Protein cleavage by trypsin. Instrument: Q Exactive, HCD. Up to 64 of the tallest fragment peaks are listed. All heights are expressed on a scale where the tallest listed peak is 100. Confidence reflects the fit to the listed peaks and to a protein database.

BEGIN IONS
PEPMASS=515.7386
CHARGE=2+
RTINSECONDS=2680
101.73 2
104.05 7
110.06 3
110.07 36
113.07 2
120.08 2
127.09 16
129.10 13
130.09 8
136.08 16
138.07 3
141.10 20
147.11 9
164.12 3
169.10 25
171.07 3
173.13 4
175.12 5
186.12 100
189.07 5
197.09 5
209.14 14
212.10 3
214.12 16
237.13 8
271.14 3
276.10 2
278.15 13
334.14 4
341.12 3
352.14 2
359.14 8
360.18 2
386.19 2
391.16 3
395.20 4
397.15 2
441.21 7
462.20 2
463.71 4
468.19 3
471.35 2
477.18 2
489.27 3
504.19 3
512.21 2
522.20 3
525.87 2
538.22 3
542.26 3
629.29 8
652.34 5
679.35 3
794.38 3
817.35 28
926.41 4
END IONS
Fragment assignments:
147.11 → y1
278.15 → y2
441.21 → y3
542.26 → y4
629.29 → y5
817.35 → y7
214.12 → b2
271.14 → b3
129.10 → y1-H2O
130.09 → y1-NH3
197.09 → b2-NH3
186.12 → a2
189.07 → int GM
276.10 → int GMS
104.05 → imm. M
136.08 → imm. Y
Proposed sequence: NVGMSTYMK
Conf.: very strong
Mods: none
Calculated monoisotopic mass: 1029.4623 Da
Share of listed intensity explained: 52%
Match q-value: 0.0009
Observed mass: 1029.463 Da